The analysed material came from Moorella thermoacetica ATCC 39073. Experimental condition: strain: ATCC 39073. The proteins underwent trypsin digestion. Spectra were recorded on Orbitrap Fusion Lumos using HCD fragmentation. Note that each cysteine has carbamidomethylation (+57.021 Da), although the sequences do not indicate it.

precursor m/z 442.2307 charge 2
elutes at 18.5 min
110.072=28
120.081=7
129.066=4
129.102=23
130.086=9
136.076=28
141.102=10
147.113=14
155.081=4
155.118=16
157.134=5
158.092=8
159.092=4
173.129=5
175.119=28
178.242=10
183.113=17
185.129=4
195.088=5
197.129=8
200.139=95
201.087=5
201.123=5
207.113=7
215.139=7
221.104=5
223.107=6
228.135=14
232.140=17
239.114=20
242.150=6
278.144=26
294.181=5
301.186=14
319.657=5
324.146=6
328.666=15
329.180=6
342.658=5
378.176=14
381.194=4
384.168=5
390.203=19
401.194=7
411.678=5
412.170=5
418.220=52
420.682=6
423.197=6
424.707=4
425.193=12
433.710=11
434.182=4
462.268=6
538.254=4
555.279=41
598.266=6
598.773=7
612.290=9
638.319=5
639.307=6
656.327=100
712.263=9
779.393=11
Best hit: NITHWGR (98%)
Mods: none
Formula: C39H58N14O10
Calculated mass: 882.4460 Da
Intensity explained: 60%
Backbone bonds with an ion: 5 of 6
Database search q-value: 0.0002
Protein: Flavin reductase-like, FMN-binding protein (Moth_2205, Q2RGE5)
Taxon: Moorella thermoacetica
Specificity: one end was not made by the enzyme
Residues whose order the peaks leave open: N1-I2
Labelled peaks: y1 = 175.119; y2 = 232.140; y3 = 418.220; y4 = 555.279; y4²⁺ = 278.144; y5 = 656.327; y5²⁺ = 328.666; b2 = 228.135; b3 = 329.180; y1-NH3 = 158.092; y3-NH3 = 401.194; y4-NH3 = 538.254; y5-H2O = 638.319; a2 = 200.139; a3 = 301.186; internal-IT-H2O = 197.129; internal-IT = 215.139; internal-TH-H2O = 221.104; internal-TH = 239.114; internal-HW = 324.146; internal-THW = 425.193; immonium H = 110.072; immonium W = 159.092